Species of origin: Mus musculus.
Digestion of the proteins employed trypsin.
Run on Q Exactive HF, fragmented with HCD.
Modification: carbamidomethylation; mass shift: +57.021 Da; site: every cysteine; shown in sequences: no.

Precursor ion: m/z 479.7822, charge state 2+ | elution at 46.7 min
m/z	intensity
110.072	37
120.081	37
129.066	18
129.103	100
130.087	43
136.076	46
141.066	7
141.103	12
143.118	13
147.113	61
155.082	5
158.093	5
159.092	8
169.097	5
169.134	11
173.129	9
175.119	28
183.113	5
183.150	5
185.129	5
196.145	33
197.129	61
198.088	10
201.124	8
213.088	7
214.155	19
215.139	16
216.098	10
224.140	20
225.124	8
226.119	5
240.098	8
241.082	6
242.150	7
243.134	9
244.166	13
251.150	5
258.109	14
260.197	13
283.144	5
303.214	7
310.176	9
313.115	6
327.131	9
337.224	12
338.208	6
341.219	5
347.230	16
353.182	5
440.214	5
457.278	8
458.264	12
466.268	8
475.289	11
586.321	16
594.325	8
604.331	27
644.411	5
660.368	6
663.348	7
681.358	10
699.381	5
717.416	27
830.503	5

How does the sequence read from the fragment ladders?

A precursor at m/z 479.7822 with charge 2+ means a neutral mass of 957.550 Da.

The y ions, taken from the C-terminus, build up from water plus a proton (19.018):
y1 147.113: +128.095 = K
y2 260.197: +113.084 = L/I
y3 347.230: +87.033 = S
y4 475.289: +128.059 = Q
y5 604.331: +129.042 = E
y6 717.416: +113.085 = L/I
y7 830.503: +113.087 = L/I
Delta (MH+ - last y): 128.05 = Q

With a calculated mass of 957.549 Da, QLLEQSLK is the matched peptide. Telling L from I takes more than these masses.

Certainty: 0.99
Peak identities: y1-H2O (129.103), y1-NH3 (130.087), y1 (147.113), a2 (214.155), b2-H2O (224.140), b2-NH3 (225.124), b2 (242.150), y2 (260.197), b3-H2O (337.224), b3-NH3 (338.208), y3 (347.230), y4-H2O (457.278), y4-NH3 (458.264), b4-H2O (466.268), y4 (475.289), y5-H2O (586.321), b5-H2O (594.325), y5 (604.331), b6-H2O (681.358), y6 (717.416), y7 (830.503)